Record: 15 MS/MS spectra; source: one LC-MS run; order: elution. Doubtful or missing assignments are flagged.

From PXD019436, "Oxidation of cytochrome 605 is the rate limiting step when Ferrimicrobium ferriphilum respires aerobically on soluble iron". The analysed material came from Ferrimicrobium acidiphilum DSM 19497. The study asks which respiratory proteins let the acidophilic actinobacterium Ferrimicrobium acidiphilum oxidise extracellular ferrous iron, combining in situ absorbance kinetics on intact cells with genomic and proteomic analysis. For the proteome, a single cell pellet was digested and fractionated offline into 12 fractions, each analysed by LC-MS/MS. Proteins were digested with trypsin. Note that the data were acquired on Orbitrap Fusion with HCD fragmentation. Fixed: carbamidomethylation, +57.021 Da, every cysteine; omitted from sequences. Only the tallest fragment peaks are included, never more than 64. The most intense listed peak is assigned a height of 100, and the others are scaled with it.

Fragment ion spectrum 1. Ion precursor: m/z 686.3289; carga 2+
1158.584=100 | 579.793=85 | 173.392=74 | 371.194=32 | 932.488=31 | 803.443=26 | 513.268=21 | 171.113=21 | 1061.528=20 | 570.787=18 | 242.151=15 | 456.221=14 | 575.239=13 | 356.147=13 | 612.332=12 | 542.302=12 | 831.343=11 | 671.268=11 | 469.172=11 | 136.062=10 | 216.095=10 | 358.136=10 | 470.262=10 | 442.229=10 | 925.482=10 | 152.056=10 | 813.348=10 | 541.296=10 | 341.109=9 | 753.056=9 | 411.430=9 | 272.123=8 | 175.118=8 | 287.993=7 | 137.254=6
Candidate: VAAEVAAGQQAGNDA (prob. 99%)
Fragment ions: b2 at 171.113 | b3 at 242.151 | AAE internal at 272.123 | y4-H2O at 358.136 | b4 at 371.194 | b5 at 470.262 | b6 at 541.296 | y6 at 575.239 | b7 at 612.332 | y9-H2O at 813.348 | y9 at 831.343 | b10 at 925.482

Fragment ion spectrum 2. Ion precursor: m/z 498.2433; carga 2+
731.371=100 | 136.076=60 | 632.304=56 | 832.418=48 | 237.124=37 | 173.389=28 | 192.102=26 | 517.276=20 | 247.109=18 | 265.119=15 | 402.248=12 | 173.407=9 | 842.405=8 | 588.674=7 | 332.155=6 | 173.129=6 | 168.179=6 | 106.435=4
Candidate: YTVDN(deam)NIR (prob. 95%)
Fragment ions: immonium Y at 136.076 | a2 at 237.124 | b2-H2O at 247.109 | b2 at 265.119 | y3 at 402.248 | y4 at 517.276 | y5 at 632.304 | y6 at 731.371 | y7 at 832.418

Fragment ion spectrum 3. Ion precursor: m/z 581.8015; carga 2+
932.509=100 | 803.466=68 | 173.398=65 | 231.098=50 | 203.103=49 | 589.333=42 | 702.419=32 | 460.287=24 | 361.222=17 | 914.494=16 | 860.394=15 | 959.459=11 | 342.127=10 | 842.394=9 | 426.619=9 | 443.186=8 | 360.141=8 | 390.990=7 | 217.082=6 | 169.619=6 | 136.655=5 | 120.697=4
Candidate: TEETLEVVSR (prob. 99%)
Fragment ions: a2 at 203.103 | b2 at 231.098 | b3-H2O at 342.127 | b3 at 360.141 | y3 at 361.222 | b4-H2O at 443.186 | y4 at 460.287 | y5 at 589.333 | y6 at 702.419 | y7 at 803.466 | y8-H2O at 914.494 | y8 at 932.509

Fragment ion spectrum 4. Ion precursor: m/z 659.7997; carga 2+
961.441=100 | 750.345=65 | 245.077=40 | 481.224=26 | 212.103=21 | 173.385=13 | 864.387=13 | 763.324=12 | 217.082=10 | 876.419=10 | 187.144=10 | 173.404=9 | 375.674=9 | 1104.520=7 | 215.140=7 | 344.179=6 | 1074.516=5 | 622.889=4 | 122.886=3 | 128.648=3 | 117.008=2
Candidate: DELPNPGEYQ(deam)R (prob. 80%) / anything else (prob. 20%)
Fragment ions: PN internal at 212.103 | a2 at 217.082 | b2 at 245.077 | y6++ at 375.674 | y8++ at 481.224 | y6 at 750.345 | y7 at 864.387 | y8 at 961.441 | y9 at 1074.516

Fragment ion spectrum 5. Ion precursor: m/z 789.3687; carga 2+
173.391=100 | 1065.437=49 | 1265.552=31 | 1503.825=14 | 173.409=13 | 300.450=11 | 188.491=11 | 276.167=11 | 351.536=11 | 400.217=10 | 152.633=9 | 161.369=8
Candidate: AIQSIDDLDESDTR (prob. 90%)
Fragment ions: y2 at 276.167 | b4 at 400.217 | y9 at 1065.437 | y11 at 1265.552

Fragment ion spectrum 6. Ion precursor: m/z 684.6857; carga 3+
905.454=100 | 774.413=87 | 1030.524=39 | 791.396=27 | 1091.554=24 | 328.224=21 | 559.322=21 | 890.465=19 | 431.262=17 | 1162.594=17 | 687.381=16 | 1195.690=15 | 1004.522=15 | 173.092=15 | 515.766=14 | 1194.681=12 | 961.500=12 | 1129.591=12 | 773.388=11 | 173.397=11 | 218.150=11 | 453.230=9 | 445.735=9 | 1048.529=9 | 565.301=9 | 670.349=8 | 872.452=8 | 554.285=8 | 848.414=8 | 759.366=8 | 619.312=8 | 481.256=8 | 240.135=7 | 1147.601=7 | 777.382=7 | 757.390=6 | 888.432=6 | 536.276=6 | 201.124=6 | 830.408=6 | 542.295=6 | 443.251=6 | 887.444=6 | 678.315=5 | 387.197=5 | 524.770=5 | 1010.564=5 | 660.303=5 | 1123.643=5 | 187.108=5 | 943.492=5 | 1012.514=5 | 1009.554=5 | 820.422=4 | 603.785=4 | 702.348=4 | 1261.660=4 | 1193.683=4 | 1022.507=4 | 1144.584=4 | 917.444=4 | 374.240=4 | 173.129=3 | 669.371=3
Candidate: ISGPTYTAVASVMSQQGGVAK (prob. 99%)
Fragment ions: TA internal at 173.092 | a2 at 173.129 | SV internal at 187.108 | b2 at 201.124 | y2 at 218.150 | b3-H2O at 240.135 | y4 at 374.240 | y5 at 431.262 | y9++ at 453.230 | y6-NH3 at 542.295 | y6 at 559.322 | b6 at 619.312 | y7-NH3 at 670.349 | y7 at 687.381 | b7-H2O at 702.348 | y8-NH3 at 757.390 | b8-H2O at 773.388 | y8 at 774.413 | b8 at 791.396 | b9-H2O at 872.452 | y9-H2O at 887.444 | y9-NH3 at 888.432 | b9 at 890.465 | y9 at 905.454 | b10-H2O at 943.492 | b10 at 961.500 | y10 at 1004.522 | b11-H2O at 1030.524 | b11 at 1048.529 | y11 at 1091.554 | b12-H2O at 1129.591 | y12-H2O at 1144.584 | b12 at 1147.601 | y12 at 1162.594 | y13 at 1261.660

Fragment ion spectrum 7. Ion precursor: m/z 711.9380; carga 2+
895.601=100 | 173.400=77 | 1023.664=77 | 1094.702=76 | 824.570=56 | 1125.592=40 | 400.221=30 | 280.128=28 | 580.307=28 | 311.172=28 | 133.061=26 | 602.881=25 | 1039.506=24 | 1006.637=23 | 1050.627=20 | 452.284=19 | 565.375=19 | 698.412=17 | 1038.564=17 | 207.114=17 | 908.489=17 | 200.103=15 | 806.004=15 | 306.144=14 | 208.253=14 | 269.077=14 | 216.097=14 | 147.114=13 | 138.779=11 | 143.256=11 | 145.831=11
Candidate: LSQAQALPQLILK (prob. 90%)
Fragment ions: y1 at 147.114 | QA internal at 200.103 | b3-H2O at 311.172 | b4 at 400.221 | PQLIL internal at 565.375 | y7 at 824.570 | y8 at 895.601 | y9-NH3 at 1006.637 | y9 at 1023.664 | y10 at 1094.702

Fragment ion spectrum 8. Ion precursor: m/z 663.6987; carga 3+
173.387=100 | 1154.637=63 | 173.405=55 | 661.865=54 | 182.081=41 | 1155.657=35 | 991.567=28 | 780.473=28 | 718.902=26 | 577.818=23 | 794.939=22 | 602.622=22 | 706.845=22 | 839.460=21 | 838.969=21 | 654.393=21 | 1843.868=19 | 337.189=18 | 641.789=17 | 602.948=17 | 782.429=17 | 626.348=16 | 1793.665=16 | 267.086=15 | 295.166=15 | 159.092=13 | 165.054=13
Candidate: LIARPAGTPNYPALSTAIY (prob. 90%)
Fragment ions: y1 at 182.081 | y2 at 295.166 | b11++ at 577.818 | b12++ at 626.348 | b13++ at 661.865 | b8 at 780.473 | b17-H2O++ at 838.969 | b17-NH3++ at 839.460 | b10 at 991.567 | b11 at 1154.637

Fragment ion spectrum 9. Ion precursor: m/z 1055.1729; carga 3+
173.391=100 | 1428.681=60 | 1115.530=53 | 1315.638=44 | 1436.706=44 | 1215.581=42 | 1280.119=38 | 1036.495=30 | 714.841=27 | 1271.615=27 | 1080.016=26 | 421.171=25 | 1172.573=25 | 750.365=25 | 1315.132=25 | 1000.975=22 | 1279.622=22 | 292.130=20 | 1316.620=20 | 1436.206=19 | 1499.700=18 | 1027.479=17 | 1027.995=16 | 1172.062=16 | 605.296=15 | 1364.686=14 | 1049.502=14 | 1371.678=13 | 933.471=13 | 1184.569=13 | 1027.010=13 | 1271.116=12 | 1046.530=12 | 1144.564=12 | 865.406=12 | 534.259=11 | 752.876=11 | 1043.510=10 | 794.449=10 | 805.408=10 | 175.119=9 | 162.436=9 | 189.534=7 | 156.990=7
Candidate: YQELAQSLASAGVDMVAPSGMM(ox)DHQVAAIR isolated at M+1 (prob. 55%) / YQELAQSLASAGVDMVAPSGM(ox)MDHQVAAIR isolated at M+1 (prob. 40%)
The peaks do not settle the modification site.
Fragment ions (first sequence): y1 at 175.119 | b2 at 292.130 | b3 at 421.171 | b4 at 534.259 | b5 at 605.296 | y13++ at 714.841 | y14++ at 750.365 | y7 at 794.449 | y16++ at 865.406 | b8 at 933.471 | y19++ at 1000.975 | y20-H2O++ at 1027.479 | y20-NH3++ at 1027.995 | y20++ at 1036.495 | y21++ at 1080.016 | y22++ at 1115.530 | b11-H2O at 1144.564 | y23++ at 1172.062 | y23++ 13C at 1172.573 | y24++ at 1215.581 | y25-NH3++ at 1271.116 | y25-NH3++ 13C at 1271.615 | y25++ at 1279.622 | y25++ 13C at 1280.119 | y26++ at 1315.132 | y26++ 13C at 1315.638 | y13-CH4SO at 1364.686 | y27++ at 1371.678 | y13 at 1428.681 | y28++ at 1436.206 | y28++ 13C at 1436.706 | y14 at 1499.700

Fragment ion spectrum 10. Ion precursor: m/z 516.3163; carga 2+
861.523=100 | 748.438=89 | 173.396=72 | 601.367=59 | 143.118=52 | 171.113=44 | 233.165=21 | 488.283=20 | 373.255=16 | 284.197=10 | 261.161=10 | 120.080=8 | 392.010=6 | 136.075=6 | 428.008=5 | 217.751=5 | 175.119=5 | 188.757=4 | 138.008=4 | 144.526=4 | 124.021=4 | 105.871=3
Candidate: AVLFLDVVR (prob. 99%)
Fragment ions: immonium F at 120.080 | a2 at 143.118 | b2 at 171.113 | y1 at 175.119 | LF-CO internal at 233.165 | LF internal at 261.161 | b3 at 284.197 | y3 at 373.255 | y4 at 488.283 | y5 at 601.367 | y6 at 748.438 | y7 at 861.523

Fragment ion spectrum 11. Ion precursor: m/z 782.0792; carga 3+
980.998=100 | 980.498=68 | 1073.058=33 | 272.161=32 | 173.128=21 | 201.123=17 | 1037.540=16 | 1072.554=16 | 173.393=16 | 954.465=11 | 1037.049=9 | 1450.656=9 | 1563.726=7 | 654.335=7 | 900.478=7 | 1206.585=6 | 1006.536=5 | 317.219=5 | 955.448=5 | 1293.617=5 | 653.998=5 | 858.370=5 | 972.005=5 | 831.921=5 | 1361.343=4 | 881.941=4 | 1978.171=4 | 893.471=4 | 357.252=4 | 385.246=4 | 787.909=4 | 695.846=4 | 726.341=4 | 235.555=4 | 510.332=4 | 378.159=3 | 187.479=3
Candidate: SLALPTVVISASHNPYFDN(deam)GIK (prob. 85%) / anything else (prob. 15%)
Fragment ions: a2 at 173.128 | b2 at 201.123 | b3 at 272.161 | y3 at 317.219 | a4 at 357.252 | b4 at 385.246 | PTVVI internal at 510.332 | y15++ at 831.921 | y8 at 954.465 | y18++ at 980.498 | y18++ 13C at 980.998 | y19++ at 1037.049 | y20++ at 1072.554 | y20++ 13C at 1073.058 | y13 at 1450.656 | y14 at 1563.726

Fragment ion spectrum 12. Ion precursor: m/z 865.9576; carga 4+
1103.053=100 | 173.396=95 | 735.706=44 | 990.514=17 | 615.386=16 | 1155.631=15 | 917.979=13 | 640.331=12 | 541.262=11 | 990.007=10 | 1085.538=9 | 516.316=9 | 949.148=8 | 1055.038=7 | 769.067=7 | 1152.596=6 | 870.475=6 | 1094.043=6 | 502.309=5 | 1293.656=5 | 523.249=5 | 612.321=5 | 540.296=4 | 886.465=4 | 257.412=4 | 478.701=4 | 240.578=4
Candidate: VGVIFVPDISQVPEGSPIMLSAHGSAPEVVEAAR isolated at M+2 (prob. 90%)
Fragment ions: b5 at 516.316 | PDISQ internal at 541.262 | y18+++ at 612.321 | b6 at 615.386 | PDISQV internal at 640.331 | y22+++ at 735.706 | y8 at 870.475 | y18++ at 917.979 | y20++ at 990.007 | y20++ 13C at 990.514 | y22-H2O++ at 1094.043 | y22++ at 1103.053 | y23++ at 1152.596 | b11 at 1155.631 | y13 at 1293.656

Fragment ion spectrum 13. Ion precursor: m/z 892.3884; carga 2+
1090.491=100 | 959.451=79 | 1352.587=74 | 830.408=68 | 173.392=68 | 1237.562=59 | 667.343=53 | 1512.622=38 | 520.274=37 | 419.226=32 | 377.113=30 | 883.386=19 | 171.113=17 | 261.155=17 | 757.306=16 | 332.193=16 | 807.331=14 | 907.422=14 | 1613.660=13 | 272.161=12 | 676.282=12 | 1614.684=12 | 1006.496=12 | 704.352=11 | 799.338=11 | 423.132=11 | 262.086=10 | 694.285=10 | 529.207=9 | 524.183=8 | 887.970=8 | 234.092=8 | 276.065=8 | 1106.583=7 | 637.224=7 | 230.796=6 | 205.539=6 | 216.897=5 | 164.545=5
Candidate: GLTCDFMEYFTSAGGK (prob. 99%)
Fragment ions: b2 at 171.113 | TC-CO internal at 234.092 | y3 at 261.155 | TC internal at 262.086 | b3 at 272.161 | CD internal at 276.065 | y4 at 332.193 | TCD internal at 377.113 | y5 at 419.226 | CDF internal at 423.132 | y6 at 520.274 | TCDF internal at 524.183 | b5-H2O at 529.207 | y7 at 667.343 | b6-H2O at 676.282 | b6 at 694.285 | y14++ at 807.331 | y8 at 830.408 | prec-H2O++ at 883.386 | y9 at 959.451 | y10 at 1090.491 | y11 at 1237.562 | y12 at 1352.587 | y13 at 1512.622 | y14 at 1613.660

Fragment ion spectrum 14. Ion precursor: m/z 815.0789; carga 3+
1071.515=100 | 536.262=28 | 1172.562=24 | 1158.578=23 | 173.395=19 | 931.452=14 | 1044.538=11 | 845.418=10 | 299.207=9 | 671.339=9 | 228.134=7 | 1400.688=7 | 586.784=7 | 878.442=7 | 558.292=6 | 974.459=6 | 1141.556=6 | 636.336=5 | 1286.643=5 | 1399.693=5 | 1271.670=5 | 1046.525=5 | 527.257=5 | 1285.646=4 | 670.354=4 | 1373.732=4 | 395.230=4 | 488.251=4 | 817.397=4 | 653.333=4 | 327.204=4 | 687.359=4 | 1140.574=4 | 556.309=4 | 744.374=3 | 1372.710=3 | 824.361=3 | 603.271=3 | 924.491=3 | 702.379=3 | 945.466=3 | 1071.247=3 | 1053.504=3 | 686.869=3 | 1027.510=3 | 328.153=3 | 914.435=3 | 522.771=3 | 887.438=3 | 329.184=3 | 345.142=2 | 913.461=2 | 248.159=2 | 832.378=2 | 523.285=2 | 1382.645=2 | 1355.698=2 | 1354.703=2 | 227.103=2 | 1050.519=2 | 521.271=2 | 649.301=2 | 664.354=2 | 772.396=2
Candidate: LGGVTQN(deam)PYLNLTPETWYFTK (prob. 65%) / anything else (prob. 35%)
Fragment ions: PE internal at 227.103 | b3 at 228.134 | y2 at 248.159 | a4 at 299.207 | b4 at 327.204 | TPE internal at 328.153 | VTQ internal at 329.184 | TQN(deam) internal at 345.142 | y3 at 395.230 | PYLN internal at 488.251 | y8-H2O++ at 527.257 | y8++ at 536.262 | b6 at 556.309 | y4 at 558.292 | y9++ at 586.784 | b7 at 671.339 | PYLNLT internal at 702.379 | y5 at 744.374 | PETWYF internal at 824.361 | y6 at 845.418 | y14-NH3++ at 878.442 | b9 at 931.452 | y7 at 974.459 | b10-NH3 at 1027.510 | b10 at 1044.538 | y8-H2O at 1053.504 | y8 at 1071.515 | b11-H2O at 1140.574 | b11-NH3 at 1141.556 | b11 at 1158.578 | y9 at 1172.562 | b12 at 1271.670 | y10 at 1285.646 | y10 13C at 1286.643 | b13-H2O at 1354.703 | b13-H2O 13C at 1355.698 | b13 at 1372.710 | y11 at 1399.693 | y11 13C at 1400.688

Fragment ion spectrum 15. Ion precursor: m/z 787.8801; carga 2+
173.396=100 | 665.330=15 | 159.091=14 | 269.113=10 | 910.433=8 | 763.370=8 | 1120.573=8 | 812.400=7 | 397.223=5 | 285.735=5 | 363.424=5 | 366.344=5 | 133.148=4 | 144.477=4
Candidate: QASELAYFPLWSY (prob. 90%)
Fragment ions: immonium W at 159.091 | y2 at 269.113 | PLW internal at 397.223 | y5 at 665.330 | b7 at 763.370 | y6 at 812.400 | b8 at 910.433 | b10 at 1120.573